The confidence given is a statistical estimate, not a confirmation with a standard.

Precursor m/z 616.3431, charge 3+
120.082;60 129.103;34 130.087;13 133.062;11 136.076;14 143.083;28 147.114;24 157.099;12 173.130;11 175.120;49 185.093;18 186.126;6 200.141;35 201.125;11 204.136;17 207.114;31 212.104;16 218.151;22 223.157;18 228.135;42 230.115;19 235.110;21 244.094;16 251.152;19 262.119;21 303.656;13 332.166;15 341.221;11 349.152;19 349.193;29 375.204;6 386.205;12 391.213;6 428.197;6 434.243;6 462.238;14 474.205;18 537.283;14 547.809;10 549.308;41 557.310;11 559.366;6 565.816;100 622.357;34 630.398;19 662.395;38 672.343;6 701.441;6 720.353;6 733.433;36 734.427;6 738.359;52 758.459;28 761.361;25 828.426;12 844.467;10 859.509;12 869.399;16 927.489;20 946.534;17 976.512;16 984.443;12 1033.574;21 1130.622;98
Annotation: y12++ = 565.816, y12 = 1130.622, imm F = 120.082, internal-AVG = 228.135, y13++ = 622.357, y1-H2O = 129.103, b2 = 143.083, y8 = 758.459, y1 = 147.114, y11 = 1033.574, internal-SFN = 349.152, b3 = 230.115, y6 = 630.398, b5-NH3 = 474.205, y2 = 204.136, y10 = 946.534, b3-H2O = 212.104, internal-SFNI = 462.238, y1-NH3 = 130.087, y9 = 859.509, y12-NH3++ = 557.310, internal-NII = 341.221, y17-NH3++ = 844.467, internal-FNI = 375.204, y2-H2O = 186.126, y5 = 559.366, y7 = 701.441
Peptide matches:
1. AASFNIIPSSTGAAK[Carbamidomethyl]AVGK (confidence 70%)
Observed mass: 1846.007 Da

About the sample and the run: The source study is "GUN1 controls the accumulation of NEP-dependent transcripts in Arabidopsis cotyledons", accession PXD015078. The origin of the sample is Arabidopsis thaliana. The sample: strain: Col-0; genotype: wild type; material: seedlings (cotyledons); treatment: lincomycin; time: 6 days after sowing; extract: soluble protein fraction. Protein cleavage by trypsin. Data were collected on Q Exactive.